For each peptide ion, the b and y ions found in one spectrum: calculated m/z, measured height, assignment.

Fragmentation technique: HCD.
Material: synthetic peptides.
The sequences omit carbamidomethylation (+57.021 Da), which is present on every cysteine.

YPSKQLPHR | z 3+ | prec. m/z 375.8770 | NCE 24
	m/z:175.119 | intensity:9 | label:y1
	m/z:205.119 | intensity:12 | label:y3 2+
	m/z:261.123 | intensity:4 | label:b2
	m/z:312.178 | intensity:7 | label:y2
	m/z:359.200 | intensity:3 | label:b6 2+
	m/z:389.738 | intensity:9 | label:y6 2+
	m/z:409.231 | intensity:64 | label:y3
	m/z:433.254 | intensity:32 | label:y7 2+
	m/z:476.250 | intensity:3 | label:b4
	m/z:481.780 | intensity:100 | label:y8 2+
	m/z:522.315 | intensity:13 | label:y4
	m/z:604.309 | intensity:5 | label:b5
	m/z:650.373 | intensity:19 | label:y5
	m/z:717.393 | intensity:2 | label:b6
	m/z:778.468 | intensity:4 | label:y6
	m/z:865.500 | intensity:6 | label:y7

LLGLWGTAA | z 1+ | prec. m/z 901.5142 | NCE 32
	m/z:161.092 | intensity:5 | label:y2
	m/z:227.175 | intensity:29 | label:b2
	m/z:262.140 | intensity:9 | label:y3
	m/z:284.197 | intensity:100 | label:b3
	m/z:319.161 | intensity:6 | label:y4
	m/z:397.281 | intensity:26 | label:b4
	m/z:505.241 | intensity:31 | label:y5
	m/z:583.360 | intensity:35 | label:b5
	m/z:618.325 | intensity:5 | label:y6
	m/z:640.382 | intensity:21 | label:b6
	m/z:675.346 | intensity:3 | label:y7
	m/z:741.429 | intensity:9 | label:b7
	m/z:812.466 | intensity:7 | label:b8

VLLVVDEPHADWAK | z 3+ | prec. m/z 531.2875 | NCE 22
	m/z:213.160 | intensity:62 | label:b2
	m/z:326.244 | intensity:16 | label:b3
	m/z:404.229 | intensity:2 | label:y3
	m/z:412.706 | intensity:4 | label:y7 2+
	m/z:425.312 | intensity:5 | label:b4
	m/z:477.227 | intensity:2 | label:y8 2+
	m/z:534.741 | intensity:9 | label:y9 2+
	m/z:584.275 | intensity:45 | label:y10 2+
	m/z:633.809 | intensity:46 | label:y11 2+
	m/z:690.351 | intensity:100 | label:y12 2+
	m/z:746.893 | intensity:8 | label:y13 2+
	m/z:824.405 | intensity:4 | label:y7
	m/z:1068.474 | intensity:2 | label:y9
	m/z:1167.543 | intensity:2 | label:y10